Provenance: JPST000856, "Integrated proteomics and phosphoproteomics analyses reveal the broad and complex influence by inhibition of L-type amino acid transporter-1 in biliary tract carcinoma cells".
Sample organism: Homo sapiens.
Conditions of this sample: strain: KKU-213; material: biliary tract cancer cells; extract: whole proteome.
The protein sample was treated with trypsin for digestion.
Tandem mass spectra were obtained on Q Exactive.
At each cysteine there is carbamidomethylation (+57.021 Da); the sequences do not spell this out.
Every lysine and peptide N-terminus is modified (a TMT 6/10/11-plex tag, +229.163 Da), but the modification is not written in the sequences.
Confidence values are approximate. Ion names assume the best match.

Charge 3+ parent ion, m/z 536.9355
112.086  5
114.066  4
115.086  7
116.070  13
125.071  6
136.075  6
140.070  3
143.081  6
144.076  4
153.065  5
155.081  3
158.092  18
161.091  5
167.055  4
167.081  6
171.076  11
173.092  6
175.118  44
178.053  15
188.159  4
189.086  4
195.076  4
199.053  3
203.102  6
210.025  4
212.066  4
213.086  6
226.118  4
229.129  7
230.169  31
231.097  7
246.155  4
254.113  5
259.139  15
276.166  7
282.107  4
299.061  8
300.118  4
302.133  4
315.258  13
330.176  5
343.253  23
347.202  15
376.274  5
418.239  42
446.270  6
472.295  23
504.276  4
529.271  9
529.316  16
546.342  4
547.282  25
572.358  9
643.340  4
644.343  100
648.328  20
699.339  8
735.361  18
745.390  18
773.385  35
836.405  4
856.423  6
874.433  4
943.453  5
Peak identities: 112.086 (immonium R-NH3) | 115.086 (int. AA-CO) | 143.081 (int. AA) | 155.081 (int. AT-H2O) | 158.092 (y1-NH3) | 161.091 (int. TS-CO) | 171.076 (int. TS-H2O) | 173.092 (int. AT) | 175.118 (y1) | 189.086 (int. TS) | 203.102 (int. ET-CO) | 213.086 (int. ET-H2O) | 230.169 (tag ion) | 231.097 (int. ET) | 259.139 (y2-NH3) | 276.166 (y2) | 302.133 (int. TEA) | 315.258 (a1) | 330.176 (y3-NH3) | 343.253 (b1) | 347.202 (y3) | 418.239 (y4) | 472.295 (b2) | 529.271 (y5-H2O) | 529.316 (b3) | 547.282 (y5) | 644.343 (b4) | 648.328 (y6) | 735.361 (y7) | 745.390 (a5) | 773.385 (b5) | 836.405 (y8) | 856.423 (b6-H2O) | 874.433 (b6) | 943.453 (b7-H2O)
Assignment: IEGDETSTEAATR
Certainty: 99%
Mass error: +0.3 ppm
Intensity explained: 78%
From protein: DNA-directed RNA polymerases I, II, and III subunit RPABC3 (POLR2H, P52434)
Residues: 99-111
Taxon: Homo sapiens
Order not fixed by the main ion series: none